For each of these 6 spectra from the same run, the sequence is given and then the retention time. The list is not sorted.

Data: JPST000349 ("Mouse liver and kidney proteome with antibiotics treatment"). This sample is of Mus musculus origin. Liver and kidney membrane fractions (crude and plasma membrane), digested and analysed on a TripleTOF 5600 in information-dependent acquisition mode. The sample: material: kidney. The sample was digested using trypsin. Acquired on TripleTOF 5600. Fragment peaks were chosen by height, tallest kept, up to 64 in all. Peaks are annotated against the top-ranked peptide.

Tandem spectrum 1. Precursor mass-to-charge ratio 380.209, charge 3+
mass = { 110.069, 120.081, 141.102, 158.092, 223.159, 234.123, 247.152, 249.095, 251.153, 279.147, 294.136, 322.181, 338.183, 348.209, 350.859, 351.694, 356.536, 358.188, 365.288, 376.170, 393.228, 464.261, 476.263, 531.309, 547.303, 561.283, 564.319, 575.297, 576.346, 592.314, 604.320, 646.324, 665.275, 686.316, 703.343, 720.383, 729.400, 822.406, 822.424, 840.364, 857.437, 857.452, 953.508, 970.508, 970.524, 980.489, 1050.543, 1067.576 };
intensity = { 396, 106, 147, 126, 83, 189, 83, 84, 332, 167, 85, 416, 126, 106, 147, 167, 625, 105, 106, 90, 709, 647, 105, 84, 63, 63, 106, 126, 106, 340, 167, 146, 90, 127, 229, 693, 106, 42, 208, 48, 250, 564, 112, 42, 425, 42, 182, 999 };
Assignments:
- 322.181: y2
- 393.228: y3
- 464.261: y4
- 592.314: y5
- 720.383: y6
- 857.437: y7
- 970.524: y8
- 1067.576: y9
- 547.303: b5
- 338.183: b6++
- 158.092: y1-NH3
- 575.297: y5-NH3
- 703.343: y6-NH3
- 953.508: y8-NH3
- 1050.543: y9-NH3
- 141.102: a2
- 476.263: internal PLHQ
- 604.320: internal PLHQQ
- 110.069: immonium H
- 120.081: immonium F
Leading candidate: APLHQQAAFR (firm, 99%)
Retention time: 16.9 min

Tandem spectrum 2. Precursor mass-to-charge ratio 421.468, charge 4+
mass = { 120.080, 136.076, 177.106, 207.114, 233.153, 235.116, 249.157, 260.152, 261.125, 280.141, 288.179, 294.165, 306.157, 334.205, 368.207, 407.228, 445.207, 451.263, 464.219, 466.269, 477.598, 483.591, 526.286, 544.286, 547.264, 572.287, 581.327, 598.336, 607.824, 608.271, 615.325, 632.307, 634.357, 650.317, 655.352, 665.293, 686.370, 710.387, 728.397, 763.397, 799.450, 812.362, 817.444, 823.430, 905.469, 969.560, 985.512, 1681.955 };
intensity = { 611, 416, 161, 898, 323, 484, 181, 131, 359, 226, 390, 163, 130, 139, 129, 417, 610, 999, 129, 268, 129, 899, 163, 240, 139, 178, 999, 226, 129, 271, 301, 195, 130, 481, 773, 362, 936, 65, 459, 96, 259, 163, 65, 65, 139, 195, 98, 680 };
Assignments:
- 407.228: y3
- 544.286: y4
- 615.325: y5
- 686.370: y6
- 799.450: y7
- 985.512: y8
- 607.824: y11++
- 483.591: y13+++
- 235.116: b4++
- 207.114: a2
- 280.141: internal AAH
- 306.157: internal PHA
- 120.080: immonium F
- 136.076: immonium Y
Leading candidate: SFPHAGTWLAAHPYK (firm, 99%)
Retention time: 35.1 min

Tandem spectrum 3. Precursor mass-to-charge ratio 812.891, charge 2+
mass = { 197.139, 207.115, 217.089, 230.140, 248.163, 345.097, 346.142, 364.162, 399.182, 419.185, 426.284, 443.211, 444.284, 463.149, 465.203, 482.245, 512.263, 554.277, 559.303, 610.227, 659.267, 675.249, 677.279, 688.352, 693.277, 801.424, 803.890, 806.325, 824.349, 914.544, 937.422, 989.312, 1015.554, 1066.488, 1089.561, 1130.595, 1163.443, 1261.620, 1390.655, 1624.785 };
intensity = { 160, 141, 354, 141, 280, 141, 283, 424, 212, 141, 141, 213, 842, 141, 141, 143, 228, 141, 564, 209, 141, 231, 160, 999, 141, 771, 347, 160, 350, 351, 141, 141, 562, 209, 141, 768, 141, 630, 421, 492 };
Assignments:
- 248.163: y2
- 444.284: y4
- 559.303: y5
- 688.352: y6
- 801.424: y7
- 1015.554: y9
- 1130.595: y10
- 1261.620: y11
- 1390.655: y12
- 610.227: b5
- 824.349: b7
- 937.422: b8
- 1066.488: b9
- 346.142: b3-H2O
- 806.325: b7-H2O
- 207.115: a2
- 803.890: prec-H2O++
- 1624.785: prec
- 463.149: internal SEMD
Leading candidate: FSEMDTLLEDPVTK (firm, 99%)
Retention time: 54.6 min

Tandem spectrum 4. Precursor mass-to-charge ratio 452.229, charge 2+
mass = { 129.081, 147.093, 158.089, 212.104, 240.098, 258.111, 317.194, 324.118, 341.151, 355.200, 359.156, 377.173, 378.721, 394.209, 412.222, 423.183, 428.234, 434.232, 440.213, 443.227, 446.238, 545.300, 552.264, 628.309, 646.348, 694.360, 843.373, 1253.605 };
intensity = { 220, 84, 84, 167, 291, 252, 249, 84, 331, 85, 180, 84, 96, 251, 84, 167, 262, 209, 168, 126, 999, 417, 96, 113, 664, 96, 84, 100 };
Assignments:
- 317.194: y3
- 446.238: y4
- 545.300: y5
- 646.348: y6
- 258.111: b2
- 359.156: b3
- 158.089: y1-NH3
- 240.098: b2-H2O
- 341.151: b3-H2O
- 440.213: b4-H2O
- 443.227: prec-H2O++
Leading candidate: EQTVEAAR (firm, 99%)
Retention time: 11.7 min

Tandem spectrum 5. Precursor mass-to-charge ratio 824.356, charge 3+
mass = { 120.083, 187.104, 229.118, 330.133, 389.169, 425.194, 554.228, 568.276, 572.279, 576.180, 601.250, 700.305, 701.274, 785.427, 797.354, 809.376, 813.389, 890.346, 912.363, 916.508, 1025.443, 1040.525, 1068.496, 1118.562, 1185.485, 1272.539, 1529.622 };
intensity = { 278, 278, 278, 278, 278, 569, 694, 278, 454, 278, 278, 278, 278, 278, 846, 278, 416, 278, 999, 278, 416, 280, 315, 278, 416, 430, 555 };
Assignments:
- 425.194: y3
- 797.354: y6
- 912.363: y7
- 1025.443: y8
- 1185.485: y9
- 1272.539: y10
- 701.274: y11++
- 1529.622: y12
- 330.133: b3
- 700.305: b6
- 813.389: b7
- 187.104: a2
- 229.118: internal DL
Leading candidate: DVDLEQLEQESC(+57.02)LDGWEYDK (firm, 99%)
Retention time: 68.2 min

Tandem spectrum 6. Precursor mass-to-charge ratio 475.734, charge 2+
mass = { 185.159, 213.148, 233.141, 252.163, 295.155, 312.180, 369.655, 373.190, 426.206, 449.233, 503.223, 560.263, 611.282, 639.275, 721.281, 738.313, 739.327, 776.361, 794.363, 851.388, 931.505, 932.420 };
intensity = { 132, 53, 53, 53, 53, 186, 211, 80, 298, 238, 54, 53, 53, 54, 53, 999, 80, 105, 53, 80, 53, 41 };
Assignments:
- 312.180: y2
- 449.233: y3
- 738.313: y5
- 369.655: y5++
- 851.388: y6
- 426.206: y6++
- 373.190: b3
- 776.361: b6
- 295.155: y2-NH3
- 560.263: y4-H2O
- 721.281: y5-NH3
Leading candidate: VLC(+57.02)EHHR (firm, 99%)
Retention time: 9.0 min